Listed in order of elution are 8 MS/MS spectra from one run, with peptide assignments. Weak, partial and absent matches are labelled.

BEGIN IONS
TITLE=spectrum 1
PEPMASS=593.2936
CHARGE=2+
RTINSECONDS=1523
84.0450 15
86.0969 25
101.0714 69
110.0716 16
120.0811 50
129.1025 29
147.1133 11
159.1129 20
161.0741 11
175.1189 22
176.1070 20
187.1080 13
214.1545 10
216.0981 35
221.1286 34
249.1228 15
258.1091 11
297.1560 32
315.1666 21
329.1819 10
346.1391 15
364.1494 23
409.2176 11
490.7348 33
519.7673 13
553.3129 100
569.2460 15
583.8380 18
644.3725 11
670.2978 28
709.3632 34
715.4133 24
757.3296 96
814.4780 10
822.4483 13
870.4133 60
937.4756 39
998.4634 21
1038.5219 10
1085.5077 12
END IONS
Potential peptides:
#1 VSQLSTC(+57.02)FSR with an M+1 precursor [0.99]
Modifications: carbamidomethylation on C7
Share of listed intensity explained: 56%
Precursor neutral mass: 1184.573 Da (M+1 peak)
Order not fixed by the main ion series: F8-S9
What each peak is:
| m/z | ion |
|---|---|
| 175.1189 | y1 |
| 409.2176 | y3 |
| 569.2460 | y4 |
| 670.2978 | y5 |
| 757.3296 | y6 |
| 870.4133 | y7 |
| 998.4634 | y8 |
| 1085.5077 | y9 |
| 187.1080 | b2 |
| 315.1666 | b3 |
| 490.7348 | y8-H2O++ |
| 297.1560 | b3-H2O |
| 159.1129 | a2 |
| 216.0981 | int(SQ) |
| 329.1819 | int(SQL) |
| 84.0450 | imm(Q-NH3) |
| 86.0969 | imm(L/I) |
| 101.0714 | imm(Q) |
| 120.0811 | imm(F) |

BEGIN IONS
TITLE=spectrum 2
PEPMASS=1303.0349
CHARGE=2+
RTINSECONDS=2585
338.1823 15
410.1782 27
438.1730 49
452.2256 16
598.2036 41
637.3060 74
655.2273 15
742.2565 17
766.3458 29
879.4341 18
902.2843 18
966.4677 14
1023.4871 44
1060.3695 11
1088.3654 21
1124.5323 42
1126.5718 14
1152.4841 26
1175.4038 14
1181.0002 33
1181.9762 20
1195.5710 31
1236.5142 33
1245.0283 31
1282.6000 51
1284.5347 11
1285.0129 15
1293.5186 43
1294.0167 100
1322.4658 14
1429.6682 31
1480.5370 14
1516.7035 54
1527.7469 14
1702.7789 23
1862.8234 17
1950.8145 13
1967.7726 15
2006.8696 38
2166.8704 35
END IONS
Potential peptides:
#1 DQGHC(+57.02)GSC(+57.02)WSFSATGSLEGQNYR with an M+1 precursor [0.99]
Modifications: carbamidomethylation on C5 and carbamidomethylation on C8
Share of listed intensity explained: 89%
Precursor neutral mass: 2604.055 Da (M+1 peak)
Order not fixed by the main ion series: G19-Q20, Y22-R23
What each peak is:
| m/z | ion |
|---|---|
| 338.1823 | y2 |
| 452.2256 | y3 |
| 637.3060 | y5 |
| 766.3458 | y6 |
| 879.4341 | y7 |
| 966.4677 | y8 |
| 1023.4871 | y9 |
| 1124.5323 | y10 |
| 1195.5710 | y11 |
| 1282.6000 | y12 |
| 1429.6682 | y13 |
| 1516.7035 | y14 |
| 1702.7789 | y15 |
| 1862.8234 | y16 |
| 2006.8696 | y18 |
| 1152.4841 | y20++ |
| 1181.0002 | y21++ |
| 1245.0283 | y22++ |
| 438.1730 | b4 |
| 598.2036 | b5 |
| 655.2273 | b6 |
| 742.2565 | b7 |
| 902.2843 | b8 |
| 1088.3654 | b9 |
| 1175.4038 | b10 |
| 1322.4658 | b11 |
| 1480.5370 | b13 |
| 1967.7726 | b18 |
| 1236.5142 | y22-NH3++ |
| 410.1782 | a4 |
| 1060.3695 | a9 |
| 1293.5186 | p-H2O++ |
| 1294.0167 | p-NH3++ |

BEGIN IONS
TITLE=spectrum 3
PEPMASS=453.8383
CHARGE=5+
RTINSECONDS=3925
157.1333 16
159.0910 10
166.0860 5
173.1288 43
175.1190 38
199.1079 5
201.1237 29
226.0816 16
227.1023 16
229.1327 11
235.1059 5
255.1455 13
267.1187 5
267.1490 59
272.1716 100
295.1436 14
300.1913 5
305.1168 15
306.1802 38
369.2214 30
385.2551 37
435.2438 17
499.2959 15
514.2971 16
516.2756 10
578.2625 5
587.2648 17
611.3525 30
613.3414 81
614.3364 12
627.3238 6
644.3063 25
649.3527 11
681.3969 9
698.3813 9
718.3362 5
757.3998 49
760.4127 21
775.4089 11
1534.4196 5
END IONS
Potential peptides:
#1 SLVSFMYDDKPVLASPEIPR with an M+1 precursor [0.90]
Modifications: none
Share of listed intensity explained: 46%
Precursor neutral mass: 2264.155 Da (M+1 peak)
Order not fixed by the main ion series: S1-L2, S4-A14
What each peak is:
| m/z | ion |
|---|---|
| 175.1190 | y1 |
| 272.1716 | y2 |
| 385.2551 | y3 |
| 514.2971 | y4 |
| 611.3525 | y5 |
| 306.1802 | y5++ |
| 698.3813 | y6 |
| 201.1237 | b2 |
| 300.1913 | b3 |
| 255.1455 | y2-NH3 |
| 516.2756 | b5-H2O |
| 173.1288 | a2 |
| 199.1079 | int(PE-CO) |
| 227.1023 | int(PE) |
| 235.1059 | int(SF) |

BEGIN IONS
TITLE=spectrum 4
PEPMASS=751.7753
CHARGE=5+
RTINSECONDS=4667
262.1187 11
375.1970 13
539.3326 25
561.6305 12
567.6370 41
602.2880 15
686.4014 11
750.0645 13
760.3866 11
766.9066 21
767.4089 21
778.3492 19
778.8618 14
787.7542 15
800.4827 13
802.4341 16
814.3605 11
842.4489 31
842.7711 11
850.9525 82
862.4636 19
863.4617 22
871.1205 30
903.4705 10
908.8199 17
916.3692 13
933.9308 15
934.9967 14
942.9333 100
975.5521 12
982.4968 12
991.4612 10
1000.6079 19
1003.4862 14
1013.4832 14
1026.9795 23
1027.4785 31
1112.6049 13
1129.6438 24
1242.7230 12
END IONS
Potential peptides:
#1 QDDINSENILSYIGN(+0.98)LHELHAIC(+57.02)FLLKPNESR with an M+1 precursor [0.15]
#2 QDDINSEN(+0.98)ILSYIGNLHELHAIC(+57.02)FLLKPNESR with an M+1 precursor [0.05]
#3 QDDIN(+0.98)SENILSYIGNLHELHAIC(+57.02)FLLKPNESR with an M+1 precursor [0.05]
Precursor neutral mass: 3753.840 Da (M+1 peak)
What each peak is (top candidate):
| m/z | ion |
|---|---|
| 602.2880 | y5 |
| 982.4968 | y16++ |
| 842.4489 | y21+++ |
| 916.3692 | b8 |

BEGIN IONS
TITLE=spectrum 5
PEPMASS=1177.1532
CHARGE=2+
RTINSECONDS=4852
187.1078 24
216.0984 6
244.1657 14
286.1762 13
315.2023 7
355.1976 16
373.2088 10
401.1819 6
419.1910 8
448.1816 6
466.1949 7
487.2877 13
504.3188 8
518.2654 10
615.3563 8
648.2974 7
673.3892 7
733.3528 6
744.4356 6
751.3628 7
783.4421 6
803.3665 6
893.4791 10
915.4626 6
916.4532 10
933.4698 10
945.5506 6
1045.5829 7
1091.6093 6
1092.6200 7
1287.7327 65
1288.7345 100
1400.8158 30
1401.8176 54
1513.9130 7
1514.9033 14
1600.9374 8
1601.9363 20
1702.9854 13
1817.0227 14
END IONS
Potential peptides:
#1 SVVSYNTSILPVFSLASVTAAPK with an M+2 precursor [0.99]
Modifications: none
Share of listed intensity explained: 78%
Precursor neutral mass: 2352.292 Da (M+2 peak)
Order not fixed by the main ion series: S1-V2, Y5-T7, P11-V12, F13-A16, S17-V18, T19-A20, P22-K23
What each peak is:
| m/z | ion |
|---|---|
| 244.1657 | y2 |
| 315.2023 | y3 |
| 487.2877 | y5 |
| 673.3892 | y7 |
| 1091.6093 | y11 |
| 1287.7327 | y13 |
| 1400.8158 | y14 |
| 1513.9130 | y15 |
| 1600.9374 | y16 |
| 187.1078 | b2 |
| 286.1762 | b3 |
| 373.2088 | b4 |
| 751.3628 | b7 |
| 355.1976 | b4-H2O |
| 518.2654 | b5-H2O |
| 733.3528 | b7-H2O |
| 933.4698 | b9-H2O |
| 216.0984 | int(NT) |
| 466.1949 | int(SYNT) |
| 1092.6200 | y11 iso1 |
| 1288.7345 | y13 iso1 |
| 1401.8176 | y14 iso1 |
| 1514.9033 | y15 iso1 |
| 1601.9363 | y16 iso1 |

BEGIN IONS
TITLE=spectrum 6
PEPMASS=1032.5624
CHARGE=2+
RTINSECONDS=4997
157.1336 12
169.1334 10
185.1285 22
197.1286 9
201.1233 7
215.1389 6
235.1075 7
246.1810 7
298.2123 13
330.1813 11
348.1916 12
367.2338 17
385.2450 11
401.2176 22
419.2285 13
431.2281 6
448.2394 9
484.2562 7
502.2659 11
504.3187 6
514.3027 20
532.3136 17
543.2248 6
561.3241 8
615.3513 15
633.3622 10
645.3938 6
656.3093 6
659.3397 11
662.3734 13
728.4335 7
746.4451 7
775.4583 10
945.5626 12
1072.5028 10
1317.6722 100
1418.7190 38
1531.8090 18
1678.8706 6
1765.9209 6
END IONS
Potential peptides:
#1 AILSFLTPC(+57.02)DGILTLSDVK with an M+1 precursor [0.99]
Modifications: carbamidomethylation on C9
Share of listed intensity explained: 80%
Precursor neutral mass: 2063.110 Da (M+1 peak)
Order not fixed by the main ion series: A1-I2, P8-D10, G11-I12, S16-D17, V18-K19
What each peak is:
| m/z | ion |
|---|---|
| 246.1810 | y2 |
| 448.2394 | y4 |
| 561.3241 | y5 |
| 662.3734 | y6 |
| 775.4583 | y7 |
| 945.5626 | y9 |
| 1317.6722 | y12 |
| 659.3397 | y12++ |
| 1418.7190 | y13 |
| 1531.8090 | y14 |
| 1678.8706 | y15 |
| 185.1285 | b2 |
| 298.2123 | b3 |
| 385.2450 | b4 |
| 532.3136 | b5 |
| 645.3938 | b6 |
| 746.4451 | b7 |
| 367.2338 | b4-H2O |
| 514.3027 | b5-H2O |
| 728.4335 | b7-H2O |
| 157.1336 | a2 |
| 504.3187 | a5 |
| 197.1286 | int(LT-H2O) |
| 201.1233 | int(LS) |
| 215.1389 | int(LT) |
| 235.1075 | int(SF) |
| 330.1813 | int(LSF-H2O) |
| 348.1916 | int(LSF) |
| 543.2248 | int(PC(+57.02)DGI) |
| 656.3093 | int(PC(+57.02)DGIL) |

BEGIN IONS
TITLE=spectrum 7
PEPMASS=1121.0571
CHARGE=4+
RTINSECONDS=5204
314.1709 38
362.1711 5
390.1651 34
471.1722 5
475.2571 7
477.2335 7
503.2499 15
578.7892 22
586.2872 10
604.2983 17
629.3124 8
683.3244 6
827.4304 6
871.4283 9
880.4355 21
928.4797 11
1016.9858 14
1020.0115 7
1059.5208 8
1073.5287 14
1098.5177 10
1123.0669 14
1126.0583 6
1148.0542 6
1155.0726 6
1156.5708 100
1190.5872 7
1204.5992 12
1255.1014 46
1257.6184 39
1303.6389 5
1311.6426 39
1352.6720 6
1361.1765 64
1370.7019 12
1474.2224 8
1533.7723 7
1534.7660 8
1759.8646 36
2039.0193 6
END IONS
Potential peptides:
#1 DVVYPLESELVHGVRDVMPDEEIVPEYLTPMTFQEYLK with an M+1 precursor [0.90]
Modifications: none
Share of listed intensity explained: 85%
Precursor neutral mass: 4480.199 Da (M+1 peak)
Order not fixed by the main ion series: D1-V3, P5-M18, P19-D20, P25-E26, F33-K38
What each peak is:
| m/z | ion |
|---|---|
| 827.4304 | y6 |
| 928.4797 | y7 |
| 1059.5208 | y8 |
| 1156.5708 | y9 |
| 578.7892 | y9++ |
| 1257.6184 | y10 |
| 629.3124 | y10++ |
| 1370.7019 | y11 |
| 1533.7723 | y12 |
| 1759.8646 | y14 |
| 880.4355 | y14++ |
| 314.1709 | b3 |
| 477.2335 | b4 |
| 2039.0193 | b18 |
| 1020.0115 | b18++ |
| 1126.0583 | b20++ |
| 1190.5872 | b21++ |
| 1255.1014 | b22++ |
| 1311.6426 | b23++ |
| 1361.1765 | b24++ |
| 1474.2224 | b26++ |
| 871.4283 | y14-H2O++ |
| 390.1651 | int(PEY) |
| 471.1722 | int(PDEE) |
| 475.2571 | int(YLTP) |
| 503.2499 | int(YPLE) |
| 604.2983 | int(PEYLT) |
| 683.3244 | int(PDEEIV) |
| 1534.7660 | y12 iso1 |

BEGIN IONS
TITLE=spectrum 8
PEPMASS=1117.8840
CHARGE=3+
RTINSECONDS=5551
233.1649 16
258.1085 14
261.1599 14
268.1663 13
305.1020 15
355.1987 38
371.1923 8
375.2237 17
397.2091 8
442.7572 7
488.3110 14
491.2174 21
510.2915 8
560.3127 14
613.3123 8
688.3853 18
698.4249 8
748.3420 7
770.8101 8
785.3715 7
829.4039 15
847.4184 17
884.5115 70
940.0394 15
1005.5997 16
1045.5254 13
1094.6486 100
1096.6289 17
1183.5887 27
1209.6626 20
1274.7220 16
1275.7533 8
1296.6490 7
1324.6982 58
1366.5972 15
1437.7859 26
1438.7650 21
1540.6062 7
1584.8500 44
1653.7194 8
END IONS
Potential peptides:
#1 GLTTPDYVNMC(+57.02)QC(+57.02)LIFLDDPLPVAEILDK with an M+1 precursor [0.90]
Modifications: carbamidomethylation on C11 and carbamidomethylation on C13
Share of listed intensity explained: 67%
Precursor neutral mass: 3350.630 Da (M+1 peak)
Order not fixed by the main ion series: G1-Y7, N9-C13, P20-L21, P22-V23, A24-E25, L27-K29
What each peak is:
| m/z | ion |
|---|---|
| 375.2237 | y3 |
| 488.3110 | y4 |
| 688.3853 | y6 |
| 884.5115 | y8 |
| 442.7572 | y8++ |
| 1094.6486 | y10 |
| 1209.6626 | y11 |
| 1324.6982 | y12 |
| 1437.7859 | y13 |
| 1584.8500 | y14 |
| 748.3420 | b7 |
| 847.4184 | b8 |
| 1540.6062 | b13 |
| 1653.7194 | b14 |
| 355.1987 | b4-H2O |
| 829.4039 | b8-H2O |
| 233.1649 | int(IF-CO) |
| 261.1599 | int(IF) |
| 268.1663 | int(PVA) |
| 397.2091 | int(PVAE) |
| 510.2915 | int(PVAEI) |

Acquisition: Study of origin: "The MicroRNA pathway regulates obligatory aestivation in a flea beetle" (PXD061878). Species: Psylliodes chrysocephalus. The study asks whether the microRNA pathway regulates obligatory summer dormancy (aestivation) in the cabbage stem flea beetle. Female adults fed dsRNA against Dicer-1 and Drosha, or control dsRNA against GFP, were sampled before aestivation (5 days) and during aestivation (15 days), with controls also at 30 days. Whole-body proteomes were compared by label-free quantification. Conditions of this sample: material: whole body, adult females (pool of 4). Proteolysis: trypsin. Precursors were fragmented using HCD; instrument: Q Exactive.